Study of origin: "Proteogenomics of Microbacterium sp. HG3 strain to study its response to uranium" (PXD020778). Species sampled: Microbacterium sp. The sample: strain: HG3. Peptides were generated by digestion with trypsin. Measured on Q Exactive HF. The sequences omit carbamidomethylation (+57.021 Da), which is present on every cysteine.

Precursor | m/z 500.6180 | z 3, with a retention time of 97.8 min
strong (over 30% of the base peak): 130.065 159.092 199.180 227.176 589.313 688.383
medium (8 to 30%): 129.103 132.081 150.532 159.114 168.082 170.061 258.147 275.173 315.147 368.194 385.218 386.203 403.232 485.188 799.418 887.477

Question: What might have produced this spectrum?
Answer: LLLSWAQVWQQK
P(correct): 99%

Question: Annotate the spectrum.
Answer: y1-H2O = 129.103, immonium W = 159.092, a2 = 199.180, b2 = 227.176, y2-NH3 = 258.147, y2 = 275.173, int WQ = 315.147, y3-NH3 = 386.203, y3 = 403.232, y4 = 589.313, y5 = 688.383, y6-NH3 = 799.418, y7 = 887.477

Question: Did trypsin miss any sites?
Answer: Zero missed sites.

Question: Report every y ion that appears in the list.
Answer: y2, y3, y4, y5 and y7.